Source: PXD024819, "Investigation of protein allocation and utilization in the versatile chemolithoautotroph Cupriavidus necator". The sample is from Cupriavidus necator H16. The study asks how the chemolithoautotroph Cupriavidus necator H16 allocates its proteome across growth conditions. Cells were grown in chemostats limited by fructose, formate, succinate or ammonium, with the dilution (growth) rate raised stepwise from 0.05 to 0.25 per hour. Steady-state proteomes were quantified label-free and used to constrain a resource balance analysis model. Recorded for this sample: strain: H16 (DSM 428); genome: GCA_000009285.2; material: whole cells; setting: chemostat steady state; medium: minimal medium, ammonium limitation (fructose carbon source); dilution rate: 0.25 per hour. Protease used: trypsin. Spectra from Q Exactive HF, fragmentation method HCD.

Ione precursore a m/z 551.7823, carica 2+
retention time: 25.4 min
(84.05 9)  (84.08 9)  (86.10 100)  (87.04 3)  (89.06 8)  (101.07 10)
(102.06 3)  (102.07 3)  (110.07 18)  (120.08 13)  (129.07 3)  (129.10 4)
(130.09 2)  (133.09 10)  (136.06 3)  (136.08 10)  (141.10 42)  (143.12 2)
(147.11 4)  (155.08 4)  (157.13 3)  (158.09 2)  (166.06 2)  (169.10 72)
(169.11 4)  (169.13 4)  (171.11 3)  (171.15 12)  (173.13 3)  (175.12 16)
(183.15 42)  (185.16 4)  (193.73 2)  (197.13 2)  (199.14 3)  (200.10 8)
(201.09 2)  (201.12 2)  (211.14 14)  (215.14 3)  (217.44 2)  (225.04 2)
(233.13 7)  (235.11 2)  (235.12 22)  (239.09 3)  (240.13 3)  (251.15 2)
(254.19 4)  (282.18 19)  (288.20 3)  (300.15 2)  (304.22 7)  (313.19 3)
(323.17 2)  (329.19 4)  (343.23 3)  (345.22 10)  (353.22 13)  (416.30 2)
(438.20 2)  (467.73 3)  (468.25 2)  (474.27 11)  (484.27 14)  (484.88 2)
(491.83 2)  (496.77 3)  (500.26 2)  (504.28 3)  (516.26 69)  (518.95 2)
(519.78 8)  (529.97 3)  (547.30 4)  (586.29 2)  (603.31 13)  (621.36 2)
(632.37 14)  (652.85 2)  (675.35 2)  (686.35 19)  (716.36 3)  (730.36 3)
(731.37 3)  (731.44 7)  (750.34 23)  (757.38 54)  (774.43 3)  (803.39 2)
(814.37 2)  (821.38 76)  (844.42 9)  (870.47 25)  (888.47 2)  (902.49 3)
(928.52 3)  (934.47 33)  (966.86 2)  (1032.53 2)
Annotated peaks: {"175.12": "y1", "288.20": "y2", "345.22": "y3", "474.27": "y4", "603.31": "y5", "750.34": "y6", "821.38": "y7", "934.47": "y8", "467.73": "y8++", "516.26": "y9++", "169.10": "b2", "282.18": "b3", "353.22": "b4", "500.26": "b5", "158.09": "y1-NH3", "686.35": "y6-CH4SO", "757.38": "y7-CH4SO", "870.47": "y8-CH4SO", "484.27": "y9-CH4SO++", "141.10": "a2", "254.19": "a3", "519.78": "prec-CH4SO++", "143.12": "internal GL-CO", "171.11": "internal GL", "183.15": "internal PI-CO", "211.14": "internal PI", "300.15": "internal EGL", "84.05": "immonium E-H2O", "86.10": "immonium L/I", "102.06": "immonium E"}
Peptide call: APIAM[Oxidation]EEGLR, 0.99
Calculated mass: 1101.5488 Da | Explained intensity: 69% | Protein: Elongation factor Tu (tuf1, Q0K5Z9) | Residues: 367-376 | Organism: Cupriavidus necator | Specificity: one end was not made by the enzyme | Residues the ladder does not order: none